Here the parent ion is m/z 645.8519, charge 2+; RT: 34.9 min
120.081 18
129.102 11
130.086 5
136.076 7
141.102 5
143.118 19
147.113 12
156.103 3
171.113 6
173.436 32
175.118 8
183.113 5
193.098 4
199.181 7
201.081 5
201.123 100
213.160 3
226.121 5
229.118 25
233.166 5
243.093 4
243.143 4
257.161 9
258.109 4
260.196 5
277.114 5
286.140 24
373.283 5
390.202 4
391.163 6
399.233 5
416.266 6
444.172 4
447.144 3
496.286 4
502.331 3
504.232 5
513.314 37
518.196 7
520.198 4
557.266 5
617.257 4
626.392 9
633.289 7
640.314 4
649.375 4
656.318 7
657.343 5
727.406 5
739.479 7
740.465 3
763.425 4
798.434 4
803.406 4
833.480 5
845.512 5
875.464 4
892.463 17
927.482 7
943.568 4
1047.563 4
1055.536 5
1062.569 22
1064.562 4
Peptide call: DIGIENFELIK
Confidence: 99%
Alternatives: n/a
PTMs: none; Theoretical neutral mass: 1289.6867 Da; Matched intensity: 50%; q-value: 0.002; Protein: Isoleucine--tRNA ligase (ileS, Q8RH47); Measured neutral mass: 1289.689 Da
Peak annotations: {"201.123": "a2", "229.118": "b2", "286.140": "b3", "1062.569": "y9", "143.118": "int(IG-CO)", "120.081": "immonium F", "892.463": "y7", "147.113": "y1", "129.102": "y1-H2O", "171.113": "int(IG)", "391.163": "int(ENF)", "130.086": "y1-NH3", "260.196": "y2", "373.283": "y3", "763.425": "y6", "390.202": "int(FEL)", "875.464": "y7-NH3", "502.331": "y4"}
Likely interfering peptide: AGEADLVIAGGTESM(ox)SGAGFILPGAIR [z=4] - y1 175.118, b3 258.109, b5 444.172, y5 513.314, y7 739.479, y9 943.568, b12 1055.536

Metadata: The analysed material came from Fusobacterium nucleatum subsp. nucleatum ATCC 23726. Proteins alkylated, acetone precipitated and trypsin digested; peptides desalted and analysed by nano LC-MS/MS on an Orbitrap Fusion with PicoView ion source. Sample details: strain: ATCC 23726. Digest: trypsin. Instrument: Orbitrap Fusion (fragmentation by HCD).